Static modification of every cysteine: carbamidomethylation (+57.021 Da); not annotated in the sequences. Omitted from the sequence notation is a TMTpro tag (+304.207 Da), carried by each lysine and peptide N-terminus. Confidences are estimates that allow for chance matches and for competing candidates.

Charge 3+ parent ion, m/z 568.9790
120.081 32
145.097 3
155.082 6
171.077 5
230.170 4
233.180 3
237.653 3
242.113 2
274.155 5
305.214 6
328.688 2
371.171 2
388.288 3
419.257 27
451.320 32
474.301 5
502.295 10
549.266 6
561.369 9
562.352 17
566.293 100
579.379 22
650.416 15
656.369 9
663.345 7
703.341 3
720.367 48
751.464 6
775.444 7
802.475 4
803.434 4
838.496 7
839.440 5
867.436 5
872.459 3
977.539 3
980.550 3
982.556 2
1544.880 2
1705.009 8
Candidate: NM(ox)PGFSTAQK (99%)
Mods: oxidation on M2; Error: -0.6 ppm; Explained intensity: 84%; Bond coverage: 9 of 9; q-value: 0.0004; Protein: short-chain acyl-CoA dehydrogenase (IVD, A0A9F2NCR0); Order taken from the database: none
Annotated peaks: F immonium = 120.081, int(PG) = 155.082, whole tag = 305.214, b1 = 419.257, y1 = 451.320, b2-CH4SO = 502.295, b2-NH3 = 549.266, y2-H2O = 561.369, y2-NH3 = 562.352, b2 = 566.293, y2 = 579.379, y3 = 650.416, b4-CH4SO = 656.369, b3 = 663.345, b4-NH3 = 703.341, b4 = 720.367, y4 = 751.464, b5-CH4SO = 803.434, y5 = 838.496, a5 = 839.440, b5 = 867.436

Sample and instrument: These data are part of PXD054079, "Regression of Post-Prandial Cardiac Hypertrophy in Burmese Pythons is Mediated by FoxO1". organism=Python bivittatus. Recorded for this sample: material: heart ventricle tissue; mixed: pooled feeding timepoints (TMT multiplex). Peptides were produced with trypsin as the protease. Note that the instrument was Q Exactive HF-X. Fragments with a clear isotope pattern were recalculated as singly charged ions.